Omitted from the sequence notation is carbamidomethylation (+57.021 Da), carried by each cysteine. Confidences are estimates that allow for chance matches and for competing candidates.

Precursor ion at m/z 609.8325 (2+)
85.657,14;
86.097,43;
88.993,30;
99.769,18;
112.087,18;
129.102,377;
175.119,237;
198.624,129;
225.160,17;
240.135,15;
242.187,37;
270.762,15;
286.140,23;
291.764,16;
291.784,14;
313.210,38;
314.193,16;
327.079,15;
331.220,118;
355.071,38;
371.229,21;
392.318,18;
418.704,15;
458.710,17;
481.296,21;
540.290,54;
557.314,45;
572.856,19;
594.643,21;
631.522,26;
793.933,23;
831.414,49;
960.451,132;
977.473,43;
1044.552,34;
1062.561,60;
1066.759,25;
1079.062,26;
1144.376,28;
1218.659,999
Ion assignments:
- L/I immonium, 86.097
- R-17 immonium, 112.087
- y1, 175.119
- b2-17, 225.160
- b2, 242.187
- y2-18, 313.210
- y2-17, 314.193
- y2, 331.220
- b3, 371.229
- y4-17, 540.290
- y4, 557.314
- y6-17, 831.414
- y7-17, 960.451
- y7, 977.473
- b8, 1044.552
- p, 1218.659
Possible identities:
- LKEQYPERR [99%]
PTMs: none
Elemental formula: C53H87N17O16
Calculated mass: 1217.6517 Da
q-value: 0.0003
Protein: Spectrin beta chain (A0A3Q0KNV9)

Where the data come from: Organism(s): Schistosoma mansoni. Sample details: material: esophageal fragment; time: adult, 45 days after mouse infection. enzyme=trypsin.